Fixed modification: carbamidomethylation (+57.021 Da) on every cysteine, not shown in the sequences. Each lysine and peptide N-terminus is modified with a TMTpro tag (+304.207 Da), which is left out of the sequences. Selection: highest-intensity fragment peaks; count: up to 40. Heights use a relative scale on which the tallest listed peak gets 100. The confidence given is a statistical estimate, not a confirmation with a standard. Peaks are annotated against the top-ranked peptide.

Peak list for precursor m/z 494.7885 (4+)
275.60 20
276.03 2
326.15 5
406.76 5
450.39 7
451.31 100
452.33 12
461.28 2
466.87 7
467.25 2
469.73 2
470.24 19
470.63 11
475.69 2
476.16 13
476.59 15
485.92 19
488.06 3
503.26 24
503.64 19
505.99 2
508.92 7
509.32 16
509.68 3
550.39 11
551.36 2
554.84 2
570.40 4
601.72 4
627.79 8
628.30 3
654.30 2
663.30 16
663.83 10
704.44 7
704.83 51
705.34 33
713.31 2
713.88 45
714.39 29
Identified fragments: 451.31: y1 +K; 550.39: y2 +V; 275.60: y2++; 406.76: b5++; 505.99: b7++ +VV; 570.40: b8++ +E; 627.79: b9++ +D; 663.30: b10++ +A; 713.88: b11++ +T; 704.44: y4-H2O; 704.83: b11-H2O++; 452.33: y1 M+1; 551.36: y2 M+1
Sequence: ELGAHVVEDATVK
Confidence: 0.99
Mods: only the fixed ones
Precursor mass error: +0.7 ppm
Cleavages seen: 7 of 12
Protein: FAD-binding protein (KY5_6674, A0A291QJE3)
Residues: 120-132

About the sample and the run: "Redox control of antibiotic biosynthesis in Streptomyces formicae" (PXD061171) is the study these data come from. The specimen is from Streptomyces formicae. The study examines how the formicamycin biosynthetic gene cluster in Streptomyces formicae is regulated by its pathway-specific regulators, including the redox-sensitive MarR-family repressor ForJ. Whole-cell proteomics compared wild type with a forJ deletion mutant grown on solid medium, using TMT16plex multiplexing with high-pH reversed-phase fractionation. The sample: material: whole-cell biomass; medium: SFM agar; time: 5 days growth. Proteolytic enzyme: trypsin. How were the spectra acquired? On Orbitrap Eclipse, using CID. Fragment tolerance: 0.5 m/z.